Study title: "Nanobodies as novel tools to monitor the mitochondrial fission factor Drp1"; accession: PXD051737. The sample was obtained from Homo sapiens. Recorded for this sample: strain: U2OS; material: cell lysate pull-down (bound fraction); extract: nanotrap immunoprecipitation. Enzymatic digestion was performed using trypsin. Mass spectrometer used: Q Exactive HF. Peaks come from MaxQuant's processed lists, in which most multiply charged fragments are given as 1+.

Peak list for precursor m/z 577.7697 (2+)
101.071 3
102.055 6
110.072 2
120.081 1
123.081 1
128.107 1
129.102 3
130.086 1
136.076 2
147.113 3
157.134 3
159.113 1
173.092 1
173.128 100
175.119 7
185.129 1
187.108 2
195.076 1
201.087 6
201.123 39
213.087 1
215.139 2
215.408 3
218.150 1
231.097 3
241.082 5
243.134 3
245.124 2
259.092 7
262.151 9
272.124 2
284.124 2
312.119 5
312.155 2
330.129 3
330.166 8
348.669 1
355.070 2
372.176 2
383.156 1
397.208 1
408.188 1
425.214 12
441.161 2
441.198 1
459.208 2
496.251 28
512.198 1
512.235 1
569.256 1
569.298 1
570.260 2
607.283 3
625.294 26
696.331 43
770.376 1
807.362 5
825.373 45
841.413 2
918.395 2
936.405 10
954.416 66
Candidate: SLEEAEAYSR
Confidence: very strong, 99%
PTMs: none; Chemical formula: C48H75N13O20; Calculated monoisotopic mass: 1153.5251 Da; Matched intensity: 91%; Bonds covered: 8 of 9; Protein: Keratin, type II cytoskeletal 80 (KRT80, Q6KB66); Residues: 266-275; Observed mass: 1153.525 Da; Order not shown by the fragments: S1-L2
Assigned peaks:
175.119 y1
262.151 y2
425.214 y3
496.251 y4
625.294 y5
696.331 y6
348.669 y6 2+
825.373 y7
954.416 y8
201.123 b2
330.166 b3
459.208 b4
245.124 y2-NH3
408.188 y3-NH3
607.283 y5-H2O
807.362 y7-H2O
936.405 y8-H2O
312.155 b3-H2O
441.198 b4-H2O
512.235 b5-H2O
173.128 a2
569.256 parent-NH3 2+
173.092 int EA-CO
201.087 int EA
215.139 int LE-CO
231.097 int EE-CO
241.082 int EE-H2O
243.134 int LE
259.092 int EE
272.124 int AEA
312.119 int EEA-H2O
330.129 int EEA
372.176 int LEE
102.055 Imm-E
136.076 Imm-Y